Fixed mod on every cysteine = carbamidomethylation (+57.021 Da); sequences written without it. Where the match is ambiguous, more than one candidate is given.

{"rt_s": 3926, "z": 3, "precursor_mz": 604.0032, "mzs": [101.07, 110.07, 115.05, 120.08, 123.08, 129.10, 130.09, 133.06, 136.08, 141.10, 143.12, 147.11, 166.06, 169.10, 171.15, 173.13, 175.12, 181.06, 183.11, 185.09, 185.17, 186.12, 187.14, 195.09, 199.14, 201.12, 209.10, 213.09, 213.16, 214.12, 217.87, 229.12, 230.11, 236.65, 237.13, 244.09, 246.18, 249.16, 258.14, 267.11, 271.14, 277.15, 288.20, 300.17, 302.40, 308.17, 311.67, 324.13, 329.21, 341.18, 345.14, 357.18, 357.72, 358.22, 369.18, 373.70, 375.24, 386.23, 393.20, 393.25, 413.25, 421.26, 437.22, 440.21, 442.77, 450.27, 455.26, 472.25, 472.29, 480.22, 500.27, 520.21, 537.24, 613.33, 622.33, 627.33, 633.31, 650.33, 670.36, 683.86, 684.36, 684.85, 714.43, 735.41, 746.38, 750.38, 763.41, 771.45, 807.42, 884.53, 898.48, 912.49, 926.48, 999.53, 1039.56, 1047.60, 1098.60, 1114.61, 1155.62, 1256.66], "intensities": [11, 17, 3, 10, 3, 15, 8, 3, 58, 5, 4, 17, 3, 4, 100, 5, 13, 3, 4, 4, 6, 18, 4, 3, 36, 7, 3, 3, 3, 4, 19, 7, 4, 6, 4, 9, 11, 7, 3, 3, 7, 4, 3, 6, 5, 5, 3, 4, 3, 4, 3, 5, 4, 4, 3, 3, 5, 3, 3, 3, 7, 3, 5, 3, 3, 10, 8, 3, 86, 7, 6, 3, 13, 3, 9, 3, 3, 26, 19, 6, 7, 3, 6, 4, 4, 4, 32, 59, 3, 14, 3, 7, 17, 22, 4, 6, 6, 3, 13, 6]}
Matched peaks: 175.12 -> y1; 288.20 -> y2; 375.24 -> y3; 472.29 -> y4; 236.65 -> y4++; 714.43 -> y5; 357.72 -> y5++; 771.45 -> y6; 386.23 -> y6++; 884.53 -> y7; 442.77 -> y7++; 1047.60 -> y8; 214.12 -> b2; 480.22 -> b4; 537.24 -> b5; 650.33 -> b6; 763.41 -> b7; 926.48 -> b8; 1039.56 -> b9; 455.26 -> y4-NH3; 520.21 -> b5-NH3; 633.31 -> b6-NH3; 746.38 -> b7-NH3; 373.70 -> b7-NH3++; 186.12 -> a2; 622.33 -> a6; 735.41 -> a7; 898.48 -> a8; 173.13 -> int(SL-CO); 183.11 -> int(SL-H2O); 185.09 -> int(PS); 195.09 -> int(HG); 201.12 -> int(SL); 229.12 -> int(VE); 249.16 -> int(IY-CO); 267.11 -> int(EH); 277.15 -> int(IY); 300.17 -> int(GK(gg)); 308.17 -> int(HGI); 324.13 -> int(EHG); 413.25 -> int(IGK(gg)); 421.26 -> int(HGII); 437.22 -> int(EHGI); 110.07 -> immonium H; 136.08 -> immonium Y
Potential peptides: {"NVEHGIIYIGK(gg)PSLR": 0.99}
Molecular formula: C81H132N24O23; Error: -1.1 ppm; Cleavages seen: 12 of 14; Measured neutral mass: 1808.988 Da; Order taken from the database: N1-V2, E3-H4

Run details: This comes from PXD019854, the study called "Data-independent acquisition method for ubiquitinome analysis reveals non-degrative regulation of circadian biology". Sample species: Homo sapiens. Experimental condition: strain: U2OS; material: cells; treatment: MG132 (proteasome inhibitor); dose: 10 µM; time: 4 h; medium: DMEM with 10% fetal bovine serum; extract: diGly (K-ε-GG) antibody enrichment; fraction: pool P1. Proteolysis was carried out with trypsin. Acquisition details: instrument Q Exactive, fragmentation HCD.